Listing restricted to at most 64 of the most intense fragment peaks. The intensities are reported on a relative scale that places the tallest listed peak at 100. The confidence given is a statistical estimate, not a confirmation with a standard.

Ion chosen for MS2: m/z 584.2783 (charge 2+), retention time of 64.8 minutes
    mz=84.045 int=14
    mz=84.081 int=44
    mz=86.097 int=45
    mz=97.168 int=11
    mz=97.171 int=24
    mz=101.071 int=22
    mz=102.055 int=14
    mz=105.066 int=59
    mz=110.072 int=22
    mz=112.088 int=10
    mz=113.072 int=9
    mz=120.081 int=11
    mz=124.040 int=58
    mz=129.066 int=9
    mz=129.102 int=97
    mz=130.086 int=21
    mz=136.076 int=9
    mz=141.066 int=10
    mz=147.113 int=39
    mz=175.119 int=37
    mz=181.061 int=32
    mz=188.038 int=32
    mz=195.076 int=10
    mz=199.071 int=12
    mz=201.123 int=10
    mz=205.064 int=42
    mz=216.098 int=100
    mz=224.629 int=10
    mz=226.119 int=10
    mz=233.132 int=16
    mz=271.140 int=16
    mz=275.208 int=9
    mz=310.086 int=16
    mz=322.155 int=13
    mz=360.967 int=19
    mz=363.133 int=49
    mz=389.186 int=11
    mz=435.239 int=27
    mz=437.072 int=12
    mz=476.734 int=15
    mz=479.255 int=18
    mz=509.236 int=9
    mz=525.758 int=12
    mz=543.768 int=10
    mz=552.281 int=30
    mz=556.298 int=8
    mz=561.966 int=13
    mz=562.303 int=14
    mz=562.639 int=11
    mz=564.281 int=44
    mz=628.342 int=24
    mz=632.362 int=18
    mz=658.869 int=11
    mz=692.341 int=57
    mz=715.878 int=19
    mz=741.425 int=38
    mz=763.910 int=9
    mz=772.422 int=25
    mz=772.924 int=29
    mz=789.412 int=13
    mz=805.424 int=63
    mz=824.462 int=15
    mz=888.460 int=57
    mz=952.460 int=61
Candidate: SQM[Oxidation]LQELM[Oxidation]R, 99%
Formula: C46H82N14O17S2
Monoisotopic mass: 1166.5424 Da
Precursor error: -0.3 ppm
Bonds covered: 7 of 8
Protein: Phagocyte signaling-impaired protein (psidin, Q9VDQ7)
Order not shown by the fragments: S1-Q2
Peak annotations:
84.05  imm. E-H2O
86.10  imm. L/I
101.07  imm. Q
102.06  imm. E
112.09  imm. R-NH3
175.12  y1
199.07  b2-NH3
216.10  b2
322.16  y2
363.13  b3
389.19  internal QM[Oxidation]L
435.24  y3
476.73  y7^2
552.28  prec-CH4SO^2
564.28  y4
628.34  y5-CH4SO
692.34  y5
741.43  y6-CH4SO
805.42  y6
888.46  y7-CH4SO
952.46  y7

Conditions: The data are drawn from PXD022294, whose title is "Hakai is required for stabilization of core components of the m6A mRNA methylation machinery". The sample was taken from Drosophila melanogaster. Sample conditions: strain: S2R+; material: cells; genotype: control knockdown (lacZ dsRNA). Enzymatic digestion was performed using trypsin. Acquisition: HCD on Q Exactive Plus.